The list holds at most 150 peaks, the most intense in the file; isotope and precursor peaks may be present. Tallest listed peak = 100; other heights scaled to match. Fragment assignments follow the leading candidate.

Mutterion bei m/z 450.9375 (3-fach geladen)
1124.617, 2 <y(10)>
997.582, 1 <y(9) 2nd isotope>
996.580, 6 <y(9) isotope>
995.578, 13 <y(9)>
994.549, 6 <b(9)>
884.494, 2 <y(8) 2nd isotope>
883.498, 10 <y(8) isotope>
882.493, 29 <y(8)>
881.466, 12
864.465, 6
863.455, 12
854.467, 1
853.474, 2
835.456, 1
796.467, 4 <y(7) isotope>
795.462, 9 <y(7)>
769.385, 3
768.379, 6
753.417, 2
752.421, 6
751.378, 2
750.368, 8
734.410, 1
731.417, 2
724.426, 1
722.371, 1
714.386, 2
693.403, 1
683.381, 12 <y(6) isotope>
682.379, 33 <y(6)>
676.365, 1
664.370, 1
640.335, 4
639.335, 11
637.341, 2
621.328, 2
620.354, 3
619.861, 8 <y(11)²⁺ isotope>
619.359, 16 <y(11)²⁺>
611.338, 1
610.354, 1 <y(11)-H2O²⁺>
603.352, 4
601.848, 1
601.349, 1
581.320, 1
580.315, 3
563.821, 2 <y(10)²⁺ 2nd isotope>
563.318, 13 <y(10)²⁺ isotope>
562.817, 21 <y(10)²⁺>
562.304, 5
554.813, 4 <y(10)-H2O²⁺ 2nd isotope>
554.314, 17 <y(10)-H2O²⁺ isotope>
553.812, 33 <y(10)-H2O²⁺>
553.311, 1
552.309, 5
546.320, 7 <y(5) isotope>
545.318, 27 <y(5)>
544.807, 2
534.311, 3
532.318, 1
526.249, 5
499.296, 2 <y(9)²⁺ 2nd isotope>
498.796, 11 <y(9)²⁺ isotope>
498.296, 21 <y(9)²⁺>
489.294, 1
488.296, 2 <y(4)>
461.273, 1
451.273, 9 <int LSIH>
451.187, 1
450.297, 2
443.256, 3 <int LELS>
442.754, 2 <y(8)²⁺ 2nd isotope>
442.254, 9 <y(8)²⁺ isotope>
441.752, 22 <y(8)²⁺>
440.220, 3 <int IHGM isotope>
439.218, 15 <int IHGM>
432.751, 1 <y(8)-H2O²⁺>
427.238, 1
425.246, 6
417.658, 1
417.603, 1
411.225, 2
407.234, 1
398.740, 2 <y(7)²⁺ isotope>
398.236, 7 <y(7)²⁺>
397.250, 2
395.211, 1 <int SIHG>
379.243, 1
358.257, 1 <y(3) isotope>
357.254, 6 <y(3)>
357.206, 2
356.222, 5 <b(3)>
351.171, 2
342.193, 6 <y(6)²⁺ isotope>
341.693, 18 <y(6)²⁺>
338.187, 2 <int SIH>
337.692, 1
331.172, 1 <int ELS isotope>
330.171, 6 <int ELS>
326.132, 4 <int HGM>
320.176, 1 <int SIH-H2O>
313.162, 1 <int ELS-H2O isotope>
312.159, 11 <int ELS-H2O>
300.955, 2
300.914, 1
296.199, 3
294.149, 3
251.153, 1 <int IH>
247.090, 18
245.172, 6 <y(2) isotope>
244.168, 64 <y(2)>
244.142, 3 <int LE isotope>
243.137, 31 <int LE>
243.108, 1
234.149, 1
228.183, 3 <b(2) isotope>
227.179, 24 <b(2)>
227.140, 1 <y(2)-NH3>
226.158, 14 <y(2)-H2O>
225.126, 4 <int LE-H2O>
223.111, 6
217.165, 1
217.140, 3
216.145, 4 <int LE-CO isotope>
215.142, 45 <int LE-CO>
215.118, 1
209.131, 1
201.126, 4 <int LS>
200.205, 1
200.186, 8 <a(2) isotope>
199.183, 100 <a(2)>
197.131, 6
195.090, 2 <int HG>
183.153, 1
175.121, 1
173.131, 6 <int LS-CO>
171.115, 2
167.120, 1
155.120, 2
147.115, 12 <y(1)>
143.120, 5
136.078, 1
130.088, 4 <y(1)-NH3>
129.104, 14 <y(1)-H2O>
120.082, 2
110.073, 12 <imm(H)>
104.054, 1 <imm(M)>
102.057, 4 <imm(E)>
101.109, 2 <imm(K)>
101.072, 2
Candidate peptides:
1) LLELSIHGMLPK (confident, 99%)
Modifications: none; Elemental formula: C62H107N15O16S; Intensity explained: 79%; Bonds covered: 11 of 11; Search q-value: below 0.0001

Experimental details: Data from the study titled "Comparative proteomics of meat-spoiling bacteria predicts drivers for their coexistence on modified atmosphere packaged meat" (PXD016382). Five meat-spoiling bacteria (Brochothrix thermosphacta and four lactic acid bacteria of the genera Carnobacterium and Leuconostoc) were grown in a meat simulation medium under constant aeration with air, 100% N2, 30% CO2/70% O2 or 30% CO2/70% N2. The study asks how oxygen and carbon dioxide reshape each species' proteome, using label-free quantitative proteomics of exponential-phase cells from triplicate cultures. Sample conditions: material: bacterial cells; medium: meat simulation medium; time: exponential growth phase. Digestion was done with trypsin. These are HCD spectra acquired on Q Exactive HF-X.